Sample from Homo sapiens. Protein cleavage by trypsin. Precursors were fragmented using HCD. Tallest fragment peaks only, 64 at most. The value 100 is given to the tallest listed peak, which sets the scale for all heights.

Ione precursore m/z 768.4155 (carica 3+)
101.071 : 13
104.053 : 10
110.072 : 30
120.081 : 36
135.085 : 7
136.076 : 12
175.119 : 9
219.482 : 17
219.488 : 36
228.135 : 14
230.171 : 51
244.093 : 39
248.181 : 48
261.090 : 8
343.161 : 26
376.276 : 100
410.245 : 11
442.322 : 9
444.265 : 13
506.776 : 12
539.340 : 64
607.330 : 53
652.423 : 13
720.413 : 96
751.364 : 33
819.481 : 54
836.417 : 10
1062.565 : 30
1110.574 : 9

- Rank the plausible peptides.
  1. [TMT6plex]-DVYIVQDLMETDLYK[TMT6plex] (very high)

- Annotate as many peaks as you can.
  101.071 is imm(Q), 104.053 is imm(M), 136.076 is imm(Y), 228.135 is int(VQ), 230.171 is cleaved tag, 244.093 is int(QD), 261.090 is int(ME), 343.161 is int(VQD), 376.276 is y1, 444.265 is b2, 539.340 is y2, 607.330 is b3, 652.423 is y3, 720.413 is b4, 819.481 is b5, 1062.565 is b7, 1110.574 is y7-H2O